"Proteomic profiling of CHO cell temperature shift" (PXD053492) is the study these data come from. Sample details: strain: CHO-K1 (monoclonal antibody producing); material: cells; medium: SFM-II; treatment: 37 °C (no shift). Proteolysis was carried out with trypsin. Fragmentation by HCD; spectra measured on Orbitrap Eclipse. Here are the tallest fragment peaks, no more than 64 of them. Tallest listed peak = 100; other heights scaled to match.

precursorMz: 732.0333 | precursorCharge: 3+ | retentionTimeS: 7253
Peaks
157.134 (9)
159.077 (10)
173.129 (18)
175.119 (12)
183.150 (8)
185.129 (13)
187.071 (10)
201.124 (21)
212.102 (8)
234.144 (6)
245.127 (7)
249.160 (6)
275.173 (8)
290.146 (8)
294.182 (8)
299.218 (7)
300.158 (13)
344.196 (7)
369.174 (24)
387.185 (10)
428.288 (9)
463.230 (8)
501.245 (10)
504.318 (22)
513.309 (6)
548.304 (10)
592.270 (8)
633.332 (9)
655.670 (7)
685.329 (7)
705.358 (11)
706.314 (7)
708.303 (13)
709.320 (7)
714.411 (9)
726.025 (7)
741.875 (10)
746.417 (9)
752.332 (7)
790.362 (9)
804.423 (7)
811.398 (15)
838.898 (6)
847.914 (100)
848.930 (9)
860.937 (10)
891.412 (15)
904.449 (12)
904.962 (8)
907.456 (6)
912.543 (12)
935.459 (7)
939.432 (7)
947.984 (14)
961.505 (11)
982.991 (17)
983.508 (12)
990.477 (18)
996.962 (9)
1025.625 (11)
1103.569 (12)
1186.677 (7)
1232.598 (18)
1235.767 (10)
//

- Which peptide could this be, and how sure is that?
  ADLSIPDLHEIVTEELEDR, firm, 99%

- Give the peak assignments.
  a2 at 159.077, internal-LS-CO at 173.129, y1 at 175.119, b2 at 187.071, internal-LS at 201.124, y2 at 290.146, b3 at 300.158, b4-H2O at 369.174, b4 at 387.185, internal-PDLH at 463.230, internal-PDLHE at 592.270, y11^2+ at 685.329, internal-PDLHEI at 705.358, parent-H2O^3+ at 726.025, y12^2+ at 741.875, y6 at 790.362, y14-H2O^2+ at 838.898, y14^2+ at 847.914, y7 at 891.412, y15^2+ at 904.449, y16^2+ at 947.984, y8 at 990.477, y9 at 1103.569, y10 at 1232.598
Probably co-isolated: SREIFLSQPILLELEAPLK/3 at m/z 732.76, with y4 at 428.288, b5 at 633.332, b6 at 746.417, y8 at 912.543, b8 at 961.505, y9 at 1025.625, y11 at 1235.767